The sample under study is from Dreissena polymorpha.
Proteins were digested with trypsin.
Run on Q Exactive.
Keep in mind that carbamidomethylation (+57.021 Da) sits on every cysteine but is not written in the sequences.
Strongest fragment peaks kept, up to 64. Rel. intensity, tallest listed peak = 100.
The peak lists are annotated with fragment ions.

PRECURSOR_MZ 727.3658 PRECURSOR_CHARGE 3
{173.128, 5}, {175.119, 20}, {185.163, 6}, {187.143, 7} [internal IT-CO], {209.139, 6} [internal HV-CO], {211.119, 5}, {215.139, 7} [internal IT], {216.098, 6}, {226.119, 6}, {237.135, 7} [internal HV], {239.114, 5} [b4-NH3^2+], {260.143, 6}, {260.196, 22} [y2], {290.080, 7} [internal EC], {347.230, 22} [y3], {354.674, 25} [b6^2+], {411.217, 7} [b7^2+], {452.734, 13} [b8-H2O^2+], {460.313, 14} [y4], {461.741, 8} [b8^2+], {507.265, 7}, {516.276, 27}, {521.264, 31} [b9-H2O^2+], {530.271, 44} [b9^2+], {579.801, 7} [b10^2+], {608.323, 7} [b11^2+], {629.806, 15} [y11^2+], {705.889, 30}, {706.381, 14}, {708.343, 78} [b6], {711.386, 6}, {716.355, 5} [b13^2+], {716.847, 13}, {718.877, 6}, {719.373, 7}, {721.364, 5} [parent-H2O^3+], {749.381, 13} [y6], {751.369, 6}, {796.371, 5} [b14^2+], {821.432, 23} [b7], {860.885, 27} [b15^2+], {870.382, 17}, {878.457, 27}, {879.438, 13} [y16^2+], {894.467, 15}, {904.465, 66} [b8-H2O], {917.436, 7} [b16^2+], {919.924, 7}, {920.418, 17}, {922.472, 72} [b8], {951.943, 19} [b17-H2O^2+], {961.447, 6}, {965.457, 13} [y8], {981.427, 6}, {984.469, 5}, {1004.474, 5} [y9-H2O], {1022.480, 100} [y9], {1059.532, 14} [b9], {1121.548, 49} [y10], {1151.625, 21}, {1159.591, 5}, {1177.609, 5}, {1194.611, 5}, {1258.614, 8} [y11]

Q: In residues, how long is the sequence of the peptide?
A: Peptide length = 19 residues.

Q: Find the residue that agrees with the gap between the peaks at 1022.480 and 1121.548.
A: That is a gap of 99.068, so it matches valine (V) (residue mass 99.068).

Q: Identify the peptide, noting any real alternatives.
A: HREAVDITHVGSECELSLK (near certain)

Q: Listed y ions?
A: y2, y3, y4, y6, y8, y9, y10, y11 and y16.

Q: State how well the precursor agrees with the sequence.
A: The m/z calculates to 727.3637, so the error is +2.9 ppm.

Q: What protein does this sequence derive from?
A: Uncharacterized protein (DPMN_118122, A0A9D4JN80), residues 3342 to 3360.

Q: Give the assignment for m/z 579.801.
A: m/z 579.801: b10^2+, the first 10 residues (HREAVDITHV), charge 2+.